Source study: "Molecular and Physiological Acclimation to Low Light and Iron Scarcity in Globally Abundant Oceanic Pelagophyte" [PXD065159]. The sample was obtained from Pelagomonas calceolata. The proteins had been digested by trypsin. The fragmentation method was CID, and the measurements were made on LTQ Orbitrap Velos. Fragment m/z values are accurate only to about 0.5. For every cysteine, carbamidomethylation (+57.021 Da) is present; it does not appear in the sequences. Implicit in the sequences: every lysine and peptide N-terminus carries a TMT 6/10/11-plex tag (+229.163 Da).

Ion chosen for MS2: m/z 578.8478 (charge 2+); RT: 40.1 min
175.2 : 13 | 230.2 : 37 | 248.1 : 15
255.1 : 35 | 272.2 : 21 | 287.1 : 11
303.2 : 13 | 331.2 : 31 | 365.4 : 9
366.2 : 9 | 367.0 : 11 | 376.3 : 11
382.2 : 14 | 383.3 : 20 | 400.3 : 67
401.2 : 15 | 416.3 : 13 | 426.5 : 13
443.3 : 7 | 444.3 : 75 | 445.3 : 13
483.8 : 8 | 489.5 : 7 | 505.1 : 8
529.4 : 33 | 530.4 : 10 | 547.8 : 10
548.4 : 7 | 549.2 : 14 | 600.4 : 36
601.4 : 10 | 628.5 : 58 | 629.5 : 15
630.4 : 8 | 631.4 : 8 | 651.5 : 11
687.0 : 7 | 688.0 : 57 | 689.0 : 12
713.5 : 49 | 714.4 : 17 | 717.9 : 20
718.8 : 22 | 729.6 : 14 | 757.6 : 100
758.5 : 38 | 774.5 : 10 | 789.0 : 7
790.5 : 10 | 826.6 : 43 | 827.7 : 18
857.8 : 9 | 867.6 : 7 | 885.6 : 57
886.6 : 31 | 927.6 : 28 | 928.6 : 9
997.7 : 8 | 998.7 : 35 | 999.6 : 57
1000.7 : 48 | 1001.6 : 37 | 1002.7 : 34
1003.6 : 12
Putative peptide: TLLAEQPR
Match probability: 0.99
Mods: only the fixed ones; Chemical formula: C48[13C]4H90N13[15N]O15; Calculated mass: 1155.6815 Da; Precursor mass error: -0.4 ppm; Bond coverage: 7 of 7; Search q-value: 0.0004; From protein: Anti-silencing function protein 1 (PCAL00307_LOCUS19949, A0A7S4A5L8); Location: 174-181
Identified fragments:
* 175.2 = y1
* 272.2 = y2
* 303.2 = a1
* 331.2 = b1
* 382.2 = y3-H2O
* 383.3 = y3-NH3
* 400.3 = y3
* 401.2 = y3 M+1
* 416.3 = a2
* 444.3 = b2
* 445.3 = b2 M+1
* 529.4 = y4
* 530.4 = y4 M+1
* 600.4 = y5
* 601.4 = y5 M+1
* 628.5 = b4
* 629.5 = b4 M+1
* 713.5 = y6
* 714.4 = y6 M+1
* 729.6 = a5
* 757.6 = b5
* 758.5 = b5 M+1
* 826.6 = y7
* 827.7 = y7 M+1
* 867.6 = b6-H2O
* 885.6 = b6
* 886.6 = b6 M+1